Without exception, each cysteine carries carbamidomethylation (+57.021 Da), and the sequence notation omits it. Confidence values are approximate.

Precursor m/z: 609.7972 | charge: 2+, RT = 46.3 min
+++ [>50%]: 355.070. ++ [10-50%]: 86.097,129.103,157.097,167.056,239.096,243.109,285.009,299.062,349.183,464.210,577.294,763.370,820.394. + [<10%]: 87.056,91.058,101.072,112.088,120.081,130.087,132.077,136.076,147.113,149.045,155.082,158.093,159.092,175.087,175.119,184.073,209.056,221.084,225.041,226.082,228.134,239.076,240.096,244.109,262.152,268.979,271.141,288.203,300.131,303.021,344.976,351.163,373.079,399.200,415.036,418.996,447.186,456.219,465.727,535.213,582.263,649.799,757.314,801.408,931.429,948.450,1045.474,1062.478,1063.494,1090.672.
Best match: (carb)-INQGWLDSSR
Confidence: almost certain
Elemental formula: C51H79N17O18 | Monoisotopic mass: 1217.5789 Da | Matched intensity: 47% | Cleavages seen: 9 of 9 | Precursor neutral mass: 1217.580 Da
Ion assignments: 86.097 [L/I immonium], 87.056 [N immonium], 101.072 [Q immonium], 112.088 [R-NH3 immonium], 129.103 [a1], 157.097 [b1], 158.093 [y1-NH3], 159.092 [W immonium], 175.119 [y1], 243.109 [int NQ], 244.109 [int GW], 262.152 [y2], 271.141 [b2], 300.131 [int NQG], 349.183 [y3], 399.200 [b3], 447.186 [y4-NH3], 456.219 [b4], 464.210 [y4], 465.727 [y8-H2O^2], 577.294 [y5], 763.370 [y6], 820.394 [y7], 931.429 [y8-NH3], 948.450 [y8], 1045.474 [y9-NH3]

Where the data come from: Sample from Homo sapiens. Sample conditions: material: lung tissue; clinical group: adjacent non-tumor lung; method: label-free LC-MS/MS, Q Exactive, basic reversed-phase fractionation; fraction: bRPLC fraction 04. Digestion protease: trypsin. These are HCD spectra.